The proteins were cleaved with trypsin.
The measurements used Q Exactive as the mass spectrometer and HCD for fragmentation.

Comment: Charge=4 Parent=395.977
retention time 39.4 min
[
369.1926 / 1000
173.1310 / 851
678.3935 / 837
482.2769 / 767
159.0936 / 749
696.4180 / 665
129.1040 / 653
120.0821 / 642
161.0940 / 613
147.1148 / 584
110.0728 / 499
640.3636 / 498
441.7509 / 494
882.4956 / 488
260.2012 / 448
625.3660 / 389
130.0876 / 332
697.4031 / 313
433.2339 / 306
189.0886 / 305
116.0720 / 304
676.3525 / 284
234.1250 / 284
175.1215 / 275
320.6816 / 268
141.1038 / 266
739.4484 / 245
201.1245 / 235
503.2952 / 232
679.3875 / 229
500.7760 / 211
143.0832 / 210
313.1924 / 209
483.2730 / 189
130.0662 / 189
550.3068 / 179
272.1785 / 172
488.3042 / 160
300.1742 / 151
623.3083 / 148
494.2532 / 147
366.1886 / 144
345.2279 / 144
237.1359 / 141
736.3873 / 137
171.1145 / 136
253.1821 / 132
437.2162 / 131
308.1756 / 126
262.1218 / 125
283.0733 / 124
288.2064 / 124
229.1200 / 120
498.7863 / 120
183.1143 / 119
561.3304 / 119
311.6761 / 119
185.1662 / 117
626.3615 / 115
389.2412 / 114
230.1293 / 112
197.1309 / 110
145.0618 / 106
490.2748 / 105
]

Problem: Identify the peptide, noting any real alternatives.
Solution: RPDIVNFVHTNLR (99%)

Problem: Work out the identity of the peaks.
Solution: immonium H (110.07) | immonium F (120.08) | y1+ (175.12) | b2-NH3+ (237.14) | y2+ (288.21) | y5-H2O++ (311.68) | y5++ (320.68) | b3+ (369.19) | b4+ (482.28) | y8++ (500.78) | y4+ (503.30) | y9++ (550.31) | y5+ (640.36)

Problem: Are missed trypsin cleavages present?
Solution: Zero.